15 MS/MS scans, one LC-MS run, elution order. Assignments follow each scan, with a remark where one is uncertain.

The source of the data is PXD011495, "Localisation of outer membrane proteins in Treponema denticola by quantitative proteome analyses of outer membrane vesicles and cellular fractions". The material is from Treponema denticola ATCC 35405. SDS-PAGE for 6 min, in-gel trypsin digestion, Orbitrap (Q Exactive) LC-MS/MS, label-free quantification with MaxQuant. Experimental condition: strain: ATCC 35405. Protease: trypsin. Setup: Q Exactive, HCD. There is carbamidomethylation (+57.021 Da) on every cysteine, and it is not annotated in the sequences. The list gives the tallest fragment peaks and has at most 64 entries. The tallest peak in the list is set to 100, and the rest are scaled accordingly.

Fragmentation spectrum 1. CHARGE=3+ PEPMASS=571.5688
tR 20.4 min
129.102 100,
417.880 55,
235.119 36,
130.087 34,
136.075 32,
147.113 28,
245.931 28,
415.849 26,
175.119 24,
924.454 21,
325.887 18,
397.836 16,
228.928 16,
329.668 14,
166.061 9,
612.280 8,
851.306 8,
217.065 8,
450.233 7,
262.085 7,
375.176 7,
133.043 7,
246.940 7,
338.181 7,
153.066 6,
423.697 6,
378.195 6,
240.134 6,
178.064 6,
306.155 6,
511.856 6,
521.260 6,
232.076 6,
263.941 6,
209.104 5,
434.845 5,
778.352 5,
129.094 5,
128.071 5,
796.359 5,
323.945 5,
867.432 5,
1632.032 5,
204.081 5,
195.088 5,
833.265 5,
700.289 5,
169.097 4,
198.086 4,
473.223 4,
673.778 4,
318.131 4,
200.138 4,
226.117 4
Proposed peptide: unassigned

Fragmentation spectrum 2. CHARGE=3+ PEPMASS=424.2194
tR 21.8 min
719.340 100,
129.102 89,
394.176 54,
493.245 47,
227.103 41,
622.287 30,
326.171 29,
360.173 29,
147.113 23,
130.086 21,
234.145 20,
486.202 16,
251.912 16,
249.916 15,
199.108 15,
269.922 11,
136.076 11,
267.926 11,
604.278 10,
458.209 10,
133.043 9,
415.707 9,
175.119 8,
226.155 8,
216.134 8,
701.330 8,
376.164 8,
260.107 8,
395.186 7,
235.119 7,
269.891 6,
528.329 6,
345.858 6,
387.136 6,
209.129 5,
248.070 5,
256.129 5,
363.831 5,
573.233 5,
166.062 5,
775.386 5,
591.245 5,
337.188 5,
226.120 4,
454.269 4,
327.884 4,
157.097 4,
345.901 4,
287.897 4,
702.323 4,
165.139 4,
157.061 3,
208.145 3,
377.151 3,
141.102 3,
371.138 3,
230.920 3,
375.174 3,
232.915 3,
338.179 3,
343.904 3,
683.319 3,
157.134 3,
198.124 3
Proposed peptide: none found

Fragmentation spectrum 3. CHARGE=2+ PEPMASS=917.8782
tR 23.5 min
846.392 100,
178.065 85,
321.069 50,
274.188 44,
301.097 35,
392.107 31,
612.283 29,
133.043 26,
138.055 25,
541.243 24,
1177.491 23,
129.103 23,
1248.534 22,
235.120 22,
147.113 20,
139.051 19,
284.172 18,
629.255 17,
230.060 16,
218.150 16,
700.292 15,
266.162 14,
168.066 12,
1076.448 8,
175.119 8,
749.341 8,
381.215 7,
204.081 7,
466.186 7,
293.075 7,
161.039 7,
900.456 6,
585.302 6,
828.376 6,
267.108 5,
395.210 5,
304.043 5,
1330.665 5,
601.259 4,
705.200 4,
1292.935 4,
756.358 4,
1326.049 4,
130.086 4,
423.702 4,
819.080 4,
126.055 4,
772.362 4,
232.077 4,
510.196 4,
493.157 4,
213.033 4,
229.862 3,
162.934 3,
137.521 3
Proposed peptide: no confident match

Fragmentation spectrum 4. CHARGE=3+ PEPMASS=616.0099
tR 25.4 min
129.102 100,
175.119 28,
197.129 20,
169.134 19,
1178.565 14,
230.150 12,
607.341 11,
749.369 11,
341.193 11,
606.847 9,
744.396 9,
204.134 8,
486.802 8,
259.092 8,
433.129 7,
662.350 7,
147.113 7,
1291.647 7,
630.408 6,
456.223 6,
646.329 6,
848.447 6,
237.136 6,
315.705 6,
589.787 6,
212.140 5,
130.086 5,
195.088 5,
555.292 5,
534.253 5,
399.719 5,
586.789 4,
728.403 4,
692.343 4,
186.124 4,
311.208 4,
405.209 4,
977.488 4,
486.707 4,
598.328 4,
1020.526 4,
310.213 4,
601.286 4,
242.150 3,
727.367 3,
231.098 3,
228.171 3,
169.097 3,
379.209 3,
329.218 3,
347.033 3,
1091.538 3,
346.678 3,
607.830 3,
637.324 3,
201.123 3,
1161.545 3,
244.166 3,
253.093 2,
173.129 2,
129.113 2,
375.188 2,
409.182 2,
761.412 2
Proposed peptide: no confident match
A peptide near this m/z would explain some peaks: TKVHM[Oxidation]NVGTIGHVDHGK/3 at m/z 615.98, with y1 147.113, y2 204.134, b2 230.150, b3 329.218, y3 341.193, y4 456.223, y5 555.292, y6 692.343, y7 749.369, y10 1020.526

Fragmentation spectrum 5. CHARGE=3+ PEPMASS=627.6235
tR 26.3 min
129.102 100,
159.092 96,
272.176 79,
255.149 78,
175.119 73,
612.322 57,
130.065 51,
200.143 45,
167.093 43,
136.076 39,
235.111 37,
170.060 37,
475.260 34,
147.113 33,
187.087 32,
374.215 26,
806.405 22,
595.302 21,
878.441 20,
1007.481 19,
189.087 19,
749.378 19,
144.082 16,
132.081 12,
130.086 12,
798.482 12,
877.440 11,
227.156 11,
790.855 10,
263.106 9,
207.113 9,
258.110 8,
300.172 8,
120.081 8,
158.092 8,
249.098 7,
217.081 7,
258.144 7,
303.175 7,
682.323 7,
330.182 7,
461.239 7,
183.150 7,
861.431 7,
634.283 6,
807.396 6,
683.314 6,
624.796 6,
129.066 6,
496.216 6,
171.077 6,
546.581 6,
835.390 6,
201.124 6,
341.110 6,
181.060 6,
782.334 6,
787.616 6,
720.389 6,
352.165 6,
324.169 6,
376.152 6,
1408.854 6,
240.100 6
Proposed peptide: unknown

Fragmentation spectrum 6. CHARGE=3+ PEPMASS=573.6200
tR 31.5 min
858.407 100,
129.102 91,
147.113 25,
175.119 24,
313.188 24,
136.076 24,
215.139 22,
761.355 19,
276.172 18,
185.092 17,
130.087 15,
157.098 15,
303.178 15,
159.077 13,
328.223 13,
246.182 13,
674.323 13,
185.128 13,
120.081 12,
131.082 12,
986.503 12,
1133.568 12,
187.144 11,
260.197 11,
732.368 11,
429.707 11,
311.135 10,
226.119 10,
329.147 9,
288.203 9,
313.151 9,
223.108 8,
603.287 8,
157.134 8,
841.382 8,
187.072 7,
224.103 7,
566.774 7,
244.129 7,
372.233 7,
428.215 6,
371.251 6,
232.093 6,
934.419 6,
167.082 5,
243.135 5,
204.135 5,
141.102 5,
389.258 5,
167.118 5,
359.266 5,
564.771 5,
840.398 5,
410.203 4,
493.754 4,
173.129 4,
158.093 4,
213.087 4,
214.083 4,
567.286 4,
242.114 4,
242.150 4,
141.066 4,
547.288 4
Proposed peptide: no reliable match

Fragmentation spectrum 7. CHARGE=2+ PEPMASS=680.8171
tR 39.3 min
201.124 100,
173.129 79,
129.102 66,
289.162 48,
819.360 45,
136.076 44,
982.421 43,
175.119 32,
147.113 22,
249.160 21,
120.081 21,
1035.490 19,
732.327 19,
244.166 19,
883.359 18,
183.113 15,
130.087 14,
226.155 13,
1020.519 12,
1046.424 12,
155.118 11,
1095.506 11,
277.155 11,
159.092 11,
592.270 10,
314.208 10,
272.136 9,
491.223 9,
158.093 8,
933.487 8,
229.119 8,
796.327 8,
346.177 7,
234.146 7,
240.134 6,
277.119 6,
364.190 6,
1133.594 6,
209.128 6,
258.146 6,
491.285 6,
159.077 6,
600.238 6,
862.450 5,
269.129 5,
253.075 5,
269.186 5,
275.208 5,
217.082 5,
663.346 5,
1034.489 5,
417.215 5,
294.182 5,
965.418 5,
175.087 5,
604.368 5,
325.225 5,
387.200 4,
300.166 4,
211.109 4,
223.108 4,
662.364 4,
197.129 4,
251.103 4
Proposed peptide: not identified
A peptide near this m/z would explain some peaks: EVLSAEELSEKK/2 at m/z 681.36, with y1 147.113, b2 229.119, y2 275.208, y4 491.285, y5 604.368, y7 862.450, y8 933.487, y9 1020.519

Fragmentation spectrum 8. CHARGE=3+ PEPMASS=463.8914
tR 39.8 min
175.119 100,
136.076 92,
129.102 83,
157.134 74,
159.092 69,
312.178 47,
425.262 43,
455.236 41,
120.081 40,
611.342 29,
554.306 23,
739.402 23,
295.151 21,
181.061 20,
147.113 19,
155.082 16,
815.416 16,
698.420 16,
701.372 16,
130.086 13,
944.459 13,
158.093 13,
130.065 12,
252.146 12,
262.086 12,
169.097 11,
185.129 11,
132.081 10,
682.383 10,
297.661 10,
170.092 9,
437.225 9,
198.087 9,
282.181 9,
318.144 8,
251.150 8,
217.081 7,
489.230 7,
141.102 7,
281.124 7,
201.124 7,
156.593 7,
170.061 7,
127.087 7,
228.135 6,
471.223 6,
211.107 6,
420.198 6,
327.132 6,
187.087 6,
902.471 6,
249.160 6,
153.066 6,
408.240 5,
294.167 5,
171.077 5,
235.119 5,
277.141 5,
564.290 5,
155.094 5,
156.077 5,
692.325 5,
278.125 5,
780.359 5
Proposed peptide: not identified
A peptide near this m/z would explain some peaks: KTDGSYGAWLHR/3 at m/z 464.24, with y1 175.119, y2 312.178, y3 425.262, b5 489.230, y4 611.342, y5 682.383, y6 739.402

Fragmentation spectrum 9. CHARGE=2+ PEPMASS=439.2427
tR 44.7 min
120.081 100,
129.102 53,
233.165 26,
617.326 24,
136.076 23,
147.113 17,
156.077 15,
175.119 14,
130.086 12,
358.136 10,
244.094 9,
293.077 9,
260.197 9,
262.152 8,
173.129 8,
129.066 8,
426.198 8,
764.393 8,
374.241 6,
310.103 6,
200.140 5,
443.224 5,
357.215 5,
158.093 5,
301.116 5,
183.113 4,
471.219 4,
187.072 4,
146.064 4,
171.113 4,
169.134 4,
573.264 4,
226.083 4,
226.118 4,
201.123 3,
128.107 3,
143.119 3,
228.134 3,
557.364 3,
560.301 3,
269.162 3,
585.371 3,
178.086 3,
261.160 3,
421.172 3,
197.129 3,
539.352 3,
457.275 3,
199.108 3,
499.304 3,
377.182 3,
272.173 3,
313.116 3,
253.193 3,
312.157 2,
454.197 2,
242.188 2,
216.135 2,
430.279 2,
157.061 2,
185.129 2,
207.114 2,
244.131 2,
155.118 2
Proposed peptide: LFGGENLK, probability 90%
Explained intensity: 60%
Organism: Treponema denticola
Ions assigned:
immonium F	120.081
y1-H2O	129.102
y1-NH3	130.086
y1	147.113
int GE	187.072
int NL-CO	200.140
int EN-H2O	226.083
int NL	228.134
a2	233.165
y2-H2O	242.188
int EN	244.094
y2	260.197
b2	261.160
int GEN	301.116
y3-NH3	357.215
int GGEN	358.136
y3	374.241
y5	560.301
y6	617.326
y7	764.393

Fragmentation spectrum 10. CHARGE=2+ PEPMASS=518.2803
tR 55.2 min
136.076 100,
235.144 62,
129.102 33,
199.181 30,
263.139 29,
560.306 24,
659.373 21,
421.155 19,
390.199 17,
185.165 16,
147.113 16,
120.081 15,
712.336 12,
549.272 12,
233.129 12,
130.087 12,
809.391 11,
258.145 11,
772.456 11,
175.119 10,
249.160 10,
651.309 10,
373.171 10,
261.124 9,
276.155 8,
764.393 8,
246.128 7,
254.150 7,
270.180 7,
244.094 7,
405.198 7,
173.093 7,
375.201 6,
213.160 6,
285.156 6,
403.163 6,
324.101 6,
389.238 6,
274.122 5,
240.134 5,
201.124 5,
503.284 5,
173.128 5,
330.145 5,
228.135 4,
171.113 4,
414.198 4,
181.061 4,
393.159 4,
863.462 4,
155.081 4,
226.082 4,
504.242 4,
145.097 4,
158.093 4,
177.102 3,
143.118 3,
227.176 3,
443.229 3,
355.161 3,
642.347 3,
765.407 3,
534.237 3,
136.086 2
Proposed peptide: LIPYCLEK, probability 95%
Explained intensity: 41%
Organism: Treponema denticola
Ions assigned:
y1-H2O	129.102
y1-NH3	130.087
immonium Y	136.076
y1	147.113
a2	199.181
b2	227.176
y2-H2O	258.145
y2	276.155
y3	389.238
int CLE	403.163
y6++	405.198
int PYC	421.155
int IPYC	534.237
y4	549.272
y5	712.336
y6	809.391
Probable co-eluting peptide: VYIVGLNEK/2 at m/z 517.80, with b2 263.139, y3 390.199, y4 503.284, y5 560.306, y6 659.373, y7 772.456

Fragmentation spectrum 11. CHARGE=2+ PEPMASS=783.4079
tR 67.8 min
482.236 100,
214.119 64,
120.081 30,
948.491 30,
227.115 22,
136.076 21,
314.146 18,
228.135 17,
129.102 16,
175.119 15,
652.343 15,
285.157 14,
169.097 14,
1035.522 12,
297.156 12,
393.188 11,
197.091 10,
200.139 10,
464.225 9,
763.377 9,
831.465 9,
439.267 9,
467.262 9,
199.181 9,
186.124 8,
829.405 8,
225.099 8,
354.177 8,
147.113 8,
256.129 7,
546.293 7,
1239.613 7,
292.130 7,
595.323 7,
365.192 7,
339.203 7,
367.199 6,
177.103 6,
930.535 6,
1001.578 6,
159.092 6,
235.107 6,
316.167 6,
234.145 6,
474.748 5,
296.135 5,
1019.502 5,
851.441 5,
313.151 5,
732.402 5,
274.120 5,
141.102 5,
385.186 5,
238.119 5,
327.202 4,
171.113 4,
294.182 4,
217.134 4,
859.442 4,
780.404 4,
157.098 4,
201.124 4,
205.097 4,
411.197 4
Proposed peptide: unknown

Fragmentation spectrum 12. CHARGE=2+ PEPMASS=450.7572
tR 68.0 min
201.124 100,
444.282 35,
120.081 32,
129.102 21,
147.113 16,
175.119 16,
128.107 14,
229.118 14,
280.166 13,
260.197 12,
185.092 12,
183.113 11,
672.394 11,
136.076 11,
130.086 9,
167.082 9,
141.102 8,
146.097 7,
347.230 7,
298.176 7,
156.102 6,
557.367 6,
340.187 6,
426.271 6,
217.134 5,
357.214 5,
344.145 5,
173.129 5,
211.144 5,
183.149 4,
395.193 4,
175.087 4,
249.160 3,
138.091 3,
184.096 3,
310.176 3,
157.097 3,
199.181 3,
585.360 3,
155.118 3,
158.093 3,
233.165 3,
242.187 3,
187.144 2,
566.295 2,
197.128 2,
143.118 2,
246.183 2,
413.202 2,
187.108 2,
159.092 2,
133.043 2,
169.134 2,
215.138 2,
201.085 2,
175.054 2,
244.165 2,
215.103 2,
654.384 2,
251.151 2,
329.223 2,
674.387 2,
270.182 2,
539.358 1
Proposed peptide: DLDLPSLK, probability 98%
Explained intensity: 61%
Organism: Treponema denticola
Ions assigned:
y1-H2O	129.102
y1-NH3	130.086
y1	147.113
int PS-CO	157.097
int PS-H2O	167.082
int LP-CO	183.149
int PS	185.092
a2	201.124
int LP	211.144
b2	229.118
y2-H2O	242.187
y2	260.197
y5-H2O++	270.182
int LPS-H2O	280.166
int LPS	298.176
y3-H2O	329.223
b3	344.145
y3	347.230
int DLPS	413.202
y4-H2O	426.271
y4	444.282
y5-H2O	539.358
y5	557.367
y6-H2O	654.384
y6	672.394

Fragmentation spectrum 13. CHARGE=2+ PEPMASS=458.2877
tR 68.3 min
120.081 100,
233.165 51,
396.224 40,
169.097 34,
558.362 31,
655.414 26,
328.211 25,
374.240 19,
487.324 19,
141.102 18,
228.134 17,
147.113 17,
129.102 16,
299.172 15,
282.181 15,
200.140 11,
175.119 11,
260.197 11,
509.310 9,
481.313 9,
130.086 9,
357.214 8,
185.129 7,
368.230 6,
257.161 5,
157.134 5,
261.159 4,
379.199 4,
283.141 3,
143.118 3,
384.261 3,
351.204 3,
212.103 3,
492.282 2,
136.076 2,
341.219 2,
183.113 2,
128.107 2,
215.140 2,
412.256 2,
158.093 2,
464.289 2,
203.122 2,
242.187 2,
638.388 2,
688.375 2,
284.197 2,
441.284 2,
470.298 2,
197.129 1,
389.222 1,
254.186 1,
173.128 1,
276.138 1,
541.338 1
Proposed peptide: LFPAINIK, probability 98%
Explained intensity: 87%
Organism: Treponema denticola
Ions assigned:
immonium F	120.081
y1-H2O	129.102
y1-NH3	130.086
int PA-CO	141.102
y1	147.113
int AI-CO	157.134
int PA	169.097
int AI	185.129
int IN-CO	200.140
int IN	228.134
a2	233.165
y2-H2O	242.187
y2	260.197
b2	261.159
int PAI	282.181
int AIN	299.172
y6++	328.211
int INI	341.219
y3-NH3	357.214
y3	374.240
int PAIN	396.224
int AINI	412.256
y4-NH3	470.298
y4	487.324
int PAINI	509.310
y5-NH3	541.338
y5	558.362
y6-NH3	638.388
y6	655.414

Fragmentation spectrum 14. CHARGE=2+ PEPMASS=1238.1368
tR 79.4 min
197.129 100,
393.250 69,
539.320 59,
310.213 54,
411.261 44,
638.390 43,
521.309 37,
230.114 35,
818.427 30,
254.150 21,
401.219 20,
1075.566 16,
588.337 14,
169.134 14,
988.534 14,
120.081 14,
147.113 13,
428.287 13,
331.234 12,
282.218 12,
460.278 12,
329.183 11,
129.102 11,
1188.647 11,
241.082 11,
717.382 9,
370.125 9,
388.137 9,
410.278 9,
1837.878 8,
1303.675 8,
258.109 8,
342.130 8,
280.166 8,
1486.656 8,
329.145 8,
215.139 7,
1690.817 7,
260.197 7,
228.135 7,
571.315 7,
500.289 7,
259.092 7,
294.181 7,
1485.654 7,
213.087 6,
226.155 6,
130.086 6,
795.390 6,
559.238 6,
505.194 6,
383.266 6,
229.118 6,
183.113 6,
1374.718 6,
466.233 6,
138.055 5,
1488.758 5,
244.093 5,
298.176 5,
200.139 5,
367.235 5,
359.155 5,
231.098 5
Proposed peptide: no reliable match

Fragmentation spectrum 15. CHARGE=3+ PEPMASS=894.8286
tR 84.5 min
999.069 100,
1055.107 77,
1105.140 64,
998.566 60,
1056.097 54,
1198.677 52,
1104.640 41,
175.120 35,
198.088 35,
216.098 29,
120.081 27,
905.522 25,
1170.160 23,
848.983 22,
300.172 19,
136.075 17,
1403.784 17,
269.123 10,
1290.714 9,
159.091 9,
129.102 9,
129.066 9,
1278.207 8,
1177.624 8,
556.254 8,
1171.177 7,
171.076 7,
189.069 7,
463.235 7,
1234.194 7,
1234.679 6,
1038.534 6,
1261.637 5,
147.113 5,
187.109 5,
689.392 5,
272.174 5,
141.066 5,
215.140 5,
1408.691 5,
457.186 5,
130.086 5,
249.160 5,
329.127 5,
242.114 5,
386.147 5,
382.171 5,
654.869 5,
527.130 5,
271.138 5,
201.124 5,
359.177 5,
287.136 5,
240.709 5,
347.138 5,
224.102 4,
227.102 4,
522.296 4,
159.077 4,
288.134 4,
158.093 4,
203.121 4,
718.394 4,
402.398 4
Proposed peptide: GASAGMVIWLYILIRTIACAFSIR, probability 99%
Explained intensity: 80%
Organism: Treponema denticola
Ions assigned:
immonium F	120.081
b2	129.066
immonium Y	136.075
int AS-H2O	141.066
y1-NH3	158.093
int AS	159.077
immonium W	159.091
y1	175.120
int GM	189.069
b3-H2O	198.088
int SI	201.124
int TI	215.140
b3	216.098
b4-H2O	269.123
int IW-CO	272.174
b4	287.136
int IW	300.172
int SAGM	347.138
int AGMV	359.177
b6-H2O	457.186
int WLY	463.235
b7-H2O	556.254
y14++	848.983
y15++	905.522
y16++	998.566
y16++ isotope	999.069
y9	1038.534
y17++	1055.107
y18++	1104.640
y18++ isotope	1105.140
y19++	1170.160
y10-NH3	1177.624
y20++	1198.677
y21++	1234.194
y11-NH3	1290.714
y12-NH3	1403.784